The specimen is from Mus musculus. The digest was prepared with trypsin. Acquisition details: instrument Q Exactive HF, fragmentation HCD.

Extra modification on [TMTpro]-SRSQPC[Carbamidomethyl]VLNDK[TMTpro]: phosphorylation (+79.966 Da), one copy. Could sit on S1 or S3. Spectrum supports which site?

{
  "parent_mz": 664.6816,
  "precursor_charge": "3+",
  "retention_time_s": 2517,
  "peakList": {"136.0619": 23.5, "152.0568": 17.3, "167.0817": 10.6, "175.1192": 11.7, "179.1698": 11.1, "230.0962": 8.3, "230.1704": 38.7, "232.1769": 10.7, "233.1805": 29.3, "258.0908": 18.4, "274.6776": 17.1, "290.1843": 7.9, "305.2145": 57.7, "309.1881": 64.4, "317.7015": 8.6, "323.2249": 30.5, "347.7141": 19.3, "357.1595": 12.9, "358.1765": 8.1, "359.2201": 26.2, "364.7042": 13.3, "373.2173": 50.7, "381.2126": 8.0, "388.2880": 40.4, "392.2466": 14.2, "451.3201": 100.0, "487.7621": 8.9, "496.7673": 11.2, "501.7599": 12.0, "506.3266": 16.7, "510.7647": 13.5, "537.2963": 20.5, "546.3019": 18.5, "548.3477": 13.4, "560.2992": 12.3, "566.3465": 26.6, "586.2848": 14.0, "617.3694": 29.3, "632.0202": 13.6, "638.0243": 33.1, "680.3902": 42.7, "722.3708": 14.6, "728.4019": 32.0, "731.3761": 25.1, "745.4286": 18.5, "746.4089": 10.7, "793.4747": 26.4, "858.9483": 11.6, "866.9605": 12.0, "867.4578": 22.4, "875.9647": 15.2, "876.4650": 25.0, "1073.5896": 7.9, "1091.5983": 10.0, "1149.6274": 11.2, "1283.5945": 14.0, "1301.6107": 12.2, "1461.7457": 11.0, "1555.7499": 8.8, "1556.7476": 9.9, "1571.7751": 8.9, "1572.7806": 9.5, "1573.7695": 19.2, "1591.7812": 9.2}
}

Placement on S3 fits b2^2+ at 274.6776, b1 at 392.2466 and b2 at 548.3477; placement on S1 does not. Assigned site S3: [TMTpro]-SRS[Phospho]QPC[Carbamidomethyl]VLNDK[TMTpro].

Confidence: secure
Marked peaks: 451.3201 = y1; 566.3465 = y2; 680.3902 = y3; 793.4747 = y4; 1149.6274 = y7; 392.2466 = b1; 548.3477 = b2; 274.6776 = b2^2+; 358.1765 = b3^2+; 617.3694 = b3-H3PO4; 309.1881 = b3-H3PO4^2+; 745.4286 = b4-H3PO4; 373.2173 = b4-H3PO4^2+; 501.7599 = b6-H3PO4^2+; 722.3708 = b10-H3PO4^2+; 632.0202 = precursor-H3PO4^3+; 357.1595 = PC[Carbamidomethyl]V internal; 305.2145 = tag ion